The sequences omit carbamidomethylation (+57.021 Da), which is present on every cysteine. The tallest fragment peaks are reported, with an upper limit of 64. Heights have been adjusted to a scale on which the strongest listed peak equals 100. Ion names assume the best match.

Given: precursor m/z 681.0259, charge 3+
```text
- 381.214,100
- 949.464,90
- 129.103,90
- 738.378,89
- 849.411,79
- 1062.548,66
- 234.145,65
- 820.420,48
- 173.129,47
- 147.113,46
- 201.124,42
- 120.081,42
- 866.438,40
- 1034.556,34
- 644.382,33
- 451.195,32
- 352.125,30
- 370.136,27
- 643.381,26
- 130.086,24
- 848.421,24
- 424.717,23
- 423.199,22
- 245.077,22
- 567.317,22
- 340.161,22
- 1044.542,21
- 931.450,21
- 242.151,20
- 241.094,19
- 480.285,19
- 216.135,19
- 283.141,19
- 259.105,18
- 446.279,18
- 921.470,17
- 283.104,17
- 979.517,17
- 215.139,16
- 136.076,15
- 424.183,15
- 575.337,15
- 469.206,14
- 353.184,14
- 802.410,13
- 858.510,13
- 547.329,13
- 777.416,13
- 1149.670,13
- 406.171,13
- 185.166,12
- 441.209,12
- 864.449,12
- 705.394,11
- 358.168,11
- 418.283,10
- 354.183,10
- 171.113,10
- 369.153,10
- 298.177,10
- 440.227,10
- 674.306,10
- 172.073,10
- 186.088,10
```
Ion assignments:
- 147.113: y1
- 234.145: y2
- 381.214: y3
- 480.285: y4
- 567.317: y5
- 738.378: y7
- 866.438: y8
- 979.517: y9
- 446.279: b4
- 547.329: b5
- 705.394: b7
- 820.420: b8
- 949.464: b9
- 1062.548: b10
- 129.103: y1-H2O
- 130.086: y1-NH3
- 216.135: y2-H2O
- 848.421: y8-H2O
- 849.411: y8-NH3
- 424.717: y8-H2O²⁺
- 802.410: b8-H2O
- 931.450: b9-H2O
- 1044.542: b10-H2O
- 418.283: a4
- 921.470: a9
- 1034.556: a10
- 171.113: int GL
- 172.073: int GN
- 186.088: int QG
- 215.139: int LT
- 241.094: int GNS-H2O
- 242.151: int IQ
- 245.077: int DE
- 259.105: int GNS
- 120.081: imm F
Potential peptides:
1. KFGLTGTDELIQGNSVFSK (99%)
Elemental formula: C91H145N23O30
Calculated monoisotopic mass: 2040.0528 Da
Mass error: +1.5 ppm
Species: Treponema denticola
Order not fixed by the main ion series: K1-L4, G6-T7, G13-N14

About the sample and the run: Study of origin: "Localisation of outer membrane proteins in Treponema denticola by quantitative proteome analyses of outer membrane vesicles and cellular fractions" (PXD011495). Origin (species): Treponema denticola ATCC 35405. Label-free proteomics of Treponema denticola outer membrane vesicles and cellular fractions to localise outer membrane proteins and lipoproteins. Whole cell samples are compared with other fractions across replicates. Recorded for this sample: strain: ATCC 35405. Enzymatic digestion was performed using trypsin. Acquisition details: instrument Q Exactive, fragmentation HCD.